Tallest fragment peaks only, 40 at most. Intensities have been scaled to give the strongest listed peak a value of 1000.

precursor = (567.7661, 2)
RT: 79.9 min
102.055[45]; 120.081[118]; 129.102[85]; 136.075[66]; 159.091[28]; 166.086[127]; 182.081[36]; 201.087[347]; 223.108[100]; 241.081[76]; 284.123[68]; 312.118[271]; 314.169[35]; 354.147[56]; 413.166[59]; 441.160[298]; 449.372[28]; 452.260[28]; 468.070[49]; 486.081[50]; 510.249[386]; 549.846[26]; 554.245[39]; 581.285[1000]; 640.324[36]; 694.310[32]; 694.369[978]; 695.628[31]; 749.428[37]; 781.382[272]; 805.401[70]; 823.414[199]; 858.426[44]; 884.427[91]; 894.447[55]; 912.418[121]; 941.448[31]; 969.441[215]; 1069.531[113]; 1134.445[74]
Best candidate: [-17.0265]-QEAELARMGF (0.99)
Chemical formula: C49H75N13O16S; Precursor mass error: +0.1 ppm; Bond coverage: 8 of 9; Protein match: Phosphatidylinositol-3,5-bisphosphate 3-phosphatase MTMR4 (MTMR4, Q9NYA4); Taxon: Homo sapiens; Measured neutral mass: 1133.518 Da
Ions assigned: 102.055: imm E; 120.081: imm F; 166.086: y1; 201.087: internal-EA; 223.108: y2; 241.081: b2; 284.123: a3; 312.118: b3; 314.169: internal-AEL; 354.147: y3; 413.166: a4; 441.160: b4; 510.249: y4; 554.245: b5; 581.285: y5; 694.369: y6; 781.382: b7; 805.401: y7-H2O; 823.414: y7; 884.427: a8; 894.447: y8; 912.418: b8; 941.448: a9; 969.441: b9

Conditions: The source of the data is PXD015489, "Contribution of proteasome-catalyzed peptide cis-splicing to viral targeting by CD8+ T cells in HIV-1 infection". Source species: Homo sapiens. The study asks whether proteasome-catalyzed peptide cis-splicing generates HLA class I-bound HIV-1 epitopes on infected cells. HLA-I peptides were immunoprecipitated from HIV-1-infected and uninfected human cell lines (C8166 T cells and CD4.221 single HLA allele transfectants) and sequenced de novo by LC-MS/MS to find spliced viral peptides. Sample details: strain: C8166; material: T cell line cells; treatment: uninfected; extract: HLA class I-bound peptides (W6/32 immunoprecipitation). Take into account that no protease digestion was applied to these peptides. Instrument = Orbitrap Fusion Lumos.